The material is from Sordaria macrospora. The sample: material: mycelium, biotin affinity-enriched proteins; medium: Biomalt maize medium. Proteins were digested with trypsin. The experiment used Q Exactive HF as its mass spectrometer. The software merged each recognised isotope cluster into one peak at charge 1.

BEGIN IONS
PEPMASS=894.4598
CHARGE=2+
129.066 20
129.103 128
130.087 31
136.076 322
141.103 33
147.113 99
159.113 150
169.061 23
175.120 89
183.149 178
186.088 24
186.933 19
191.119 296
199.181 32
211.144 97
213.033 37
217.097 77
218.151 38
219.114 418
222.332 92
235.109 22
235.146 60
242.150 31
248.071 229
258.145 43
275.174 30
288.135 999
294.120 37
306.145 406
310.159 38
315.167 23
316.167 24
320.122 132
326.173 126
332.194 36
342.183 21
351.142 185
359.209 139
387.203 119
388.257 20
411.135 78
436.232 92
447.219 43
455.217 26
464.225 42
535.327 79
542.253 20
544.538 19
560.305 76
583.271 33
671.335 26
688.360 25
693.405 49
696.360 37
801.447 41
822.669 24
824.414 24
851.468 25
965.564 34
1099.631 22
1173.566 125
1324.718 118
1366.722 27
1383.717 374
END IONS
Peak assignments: y1 at 147.113 | y2 at 218.151 | y3 at 332.194 | y4 at 447.219 | y5 at 560.305 | y6 at 688.360 | y7 at 801.447 | y10 at 1173.566 | y12 at 1383.717 | b2 at 219.114 | b3 at 306.145 | y1-H2O at 129.103 | y1-NH3 at 130.087 | y3-NH3 at 315.167 | y6-NH3 at 671.335 | b3-H2O at 288.135 | b4-H2O at 387.203 | a2 at 191.119 | internal-PL-CO at 183.149 | internal-NA at 186.088 | internal-PL at 211.144 | internal-FS-H2O at 217.097 | internal-FS at 235.109 | internal-QL at 242.150 | internal-PLD at 326.173 | internal-PLDE at 455.217 | internal-PLDEQ at 583.271 | internal-PLDEQL at 696.360
Proposed peptides: {"AFSVPLDEQLQLDNAK": "99%"}
Mods: none
Molecular formula: C79H126N20O27
Monoisotopic mass: 1786.9101 Da
Error: -2.8 ppm
Intensity explained: 62%
Bond coverage: 11 of 15
Source protein: Chitin synthase (SMACR_03109, A0A8S8ZZ70)
Protein positions: 687-702
Residues the ladder does not order: A1-F2, P5-L6, D7-Q9